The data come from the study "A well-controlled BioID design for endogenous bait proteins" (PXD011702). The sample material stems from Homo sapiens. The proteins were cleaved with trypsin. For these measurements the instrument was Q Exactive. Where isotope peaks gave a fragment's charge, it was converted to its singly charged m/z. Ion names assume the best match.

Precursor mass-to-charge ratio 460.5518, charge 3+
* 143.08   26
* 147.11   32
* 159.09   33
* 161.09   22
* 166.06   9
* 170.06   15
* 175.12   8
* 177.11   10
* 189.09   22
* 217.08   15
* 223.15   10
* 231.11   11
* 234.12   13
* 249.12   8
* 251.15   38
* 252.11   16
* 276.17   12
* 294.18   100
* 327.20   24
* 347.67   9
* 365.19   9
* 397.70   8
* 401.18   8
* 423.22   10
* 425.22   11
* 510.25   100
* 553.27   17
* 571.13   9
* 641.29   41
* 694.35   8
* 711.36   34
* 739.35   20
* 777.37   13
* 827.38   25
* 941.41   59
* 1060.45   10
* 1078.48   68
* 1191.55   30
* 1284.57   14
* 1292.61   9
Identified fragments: y(1) +K = 147.11; y(2) +F = 294.18; y(3) +E = 423.22; y(4) +S = 510.25; y(5) +M = 641.29; y(6) +W = 827.38; y(7) +N = 941.41; y(8) +H = 1078.48; y(9) +L = 1191.55; y(10) +T = 1292.61; b(2) +ST = 189.09; b(5) +LHN = 553.27; b(6) +W = 739.35; y(2)-H2O = 276.17; a(2) = 161.09; a(6) = 711.36; internal SE = 217.08; internal LH-CO = 223.15; internal LH = 251.15; internal HN = 252.11; internal LHN = 365.19; imm W = 159.09
Top hit: STLHNWMSEFK, secure
PTMs: none
Error: -0.3 ppm
Share of listed intensity explained: 77%
Bonds covered: 10 of 10
From protein: SWI/SNF-related matrix-associated actin-dependent regulator of chromatin subfamily A member 5 (SMARCA5, O60264)
Organism: Homo sapiens
Precursor neutral mass: 1378.634 Da